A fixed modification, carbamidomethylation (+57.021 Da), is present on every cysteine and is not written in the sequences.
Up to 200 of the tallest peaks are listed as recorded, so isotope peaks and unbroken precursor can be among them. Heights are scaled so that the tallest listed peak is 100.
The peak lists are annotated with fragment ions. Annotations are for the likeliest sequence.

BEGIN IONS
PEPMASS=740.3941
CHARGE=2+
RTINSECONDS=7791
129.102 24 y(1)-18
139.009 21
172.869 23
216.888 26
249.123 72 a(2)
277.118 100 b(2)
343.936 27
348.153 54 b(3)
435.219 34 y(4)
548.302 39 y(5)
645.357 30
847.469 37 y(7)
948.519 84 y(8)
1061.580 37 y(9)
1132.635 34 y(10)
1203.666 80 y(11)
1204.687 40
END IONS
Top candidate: FEAALTWILSSNK (very strong)
Mods: none | Chemical formula: C69H106N16O20 | Calculated monoisotopic mass: 1478.7769 Da | Precursor mass error: -2.2 ppm | Matched intensity: 78% | Cleavages seen: 7 of 12 | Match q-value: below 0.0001 | Taxon: Homo sapiens | Stretches of unproven order: F1-E2, W7-I8, S10-K13

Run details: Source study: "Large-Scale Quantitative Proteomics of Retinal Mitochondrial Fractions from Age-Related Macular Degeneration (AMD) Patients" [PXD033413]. Derived from Homo sapiens. Experimental condition: material: retinal pigment epithelium, organelle-enriched fraction; clinical group: no AMD (Minnesota Grading System stage 1). Enzyme used for proteolysis: trypsin. Measurements were performed with Orbitrap Fusion Lumos as the instrument.